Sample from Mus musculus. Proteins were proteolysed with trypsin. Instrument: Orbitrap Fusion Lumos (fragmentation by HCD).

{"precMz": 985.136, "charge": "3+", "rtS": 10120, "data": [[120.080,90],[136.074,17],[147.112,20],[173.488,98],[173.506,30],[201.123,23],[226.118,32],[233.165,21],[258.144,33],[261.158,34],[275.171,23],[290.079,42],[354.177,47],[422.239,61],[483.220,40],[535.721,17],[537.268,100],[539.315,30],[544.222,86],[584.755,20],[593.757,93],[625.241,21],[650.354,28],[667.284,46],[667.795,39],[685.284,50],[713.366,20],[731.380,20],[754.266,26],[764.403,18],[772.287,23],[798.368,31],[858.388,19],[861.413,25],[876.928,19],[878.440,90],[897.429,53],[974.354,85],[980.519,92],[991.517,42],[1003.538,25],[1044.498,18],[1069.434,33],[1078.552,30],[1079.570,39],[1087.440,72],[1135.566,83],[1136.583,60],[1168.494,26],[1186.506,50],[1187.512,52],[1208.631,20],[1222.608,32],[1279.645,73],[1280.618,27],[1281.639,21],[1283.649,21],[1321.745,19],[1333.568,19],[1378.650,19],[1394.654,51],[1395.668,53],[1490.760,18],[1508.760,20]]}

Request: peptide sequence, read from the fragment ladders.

Since the precursor at m/z 985.136 has charge 3+, its neutral mass is 2952.386 Da.

y ions in order from the C-terminus, measured from water plus a proton (19.018):
y1 147.112: +128.094 = K
y2 275.171: +128.059 = Q
y3 422.239: +147.068 = F
y4 537.268: +115.029 = D
y5 650.354: +113.086 = L/I
y6 764.403: +114.049 = N
y7 878.440: +114.037 = N
y8 991.517: +113.077 = L/I
y9 1078.552: +87.035 = S
y10 1135.566: +57.014 = G
y11 1222.608: +87.042 = S
y12 1279.645: +57.037 = G
y13 1394.654: +115.009 = D
Last y ion to MH+: 1558.74 = a gap that this step does not resolve

For the b series, read from the N-terminus and start from a proton (1.007):
b2 290.079: +289.072 = a gap, perhaps C(+57.02) + E
b? 772.287: +482.208 = a gap that this step does not resolve
b? 974.354: +202.067 = a gap, perhaps A + M, or D + S
b? 1087.440: +113.086 = L/I
b? 1186.506: +99.066 = V
b? 1333.568: +147.062 = F

Between the cleavages of b 1333.568 and y 1394.654, by the precursor mass: 226.18 = possibly L/I + L/I

That gives [289.072 Da][482.208 Da][202.067 Da]LVF[226.18 Da]DGSGSLNNLDFQK; these steps do not settle the rest. L = Leu or Ile.

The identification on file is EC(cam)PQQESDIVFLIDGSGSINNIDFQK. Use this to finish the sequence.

EC(cam) weighs 289.073, for the gap of 289.072.
PQQE weighs 482.213, for the gap of 482.208.
SD weighs 202.059, for the gap of 202.067.
LI weighs 226.168, for the gap of 226.18.
The whole peptide comes to 2952.381 Da, against 2952.386 measured.

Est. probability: 99%
Peaks accounted for: 147.112 = y1, 275.171 = y2, 422.239 = y3, 537.268 = y4, 650.354 = y5, 764.403 = y6, 878.440 = y7, 991.517 = y8, 1078.552 = y9, 1135.566 = y10, 1222.608 = y11, 1279.645 = y12, 1394.654 = y13, 290.079 = b2, 772.287 = b6, 974.354 = b8, 1087.440 = b9, 1186.506 = b10, 1333.568 = b11, 258.144 = y2-NH3, 861.413 = y7-NH3, 625.241 = b5-H2O, 1069.434 = b9-H2O, 1168.494 = b10-H2O, 201.123 = internal SI, 226.118 = internal PQ, 233.165 = internal FL-CO, 261.158 = internal FL, 354.177 = internal PQQ, 483.220 = internal PQQE, 120.080 = F immonium, 1187.512 = b10 M+1, 1395.668 = y13 M+1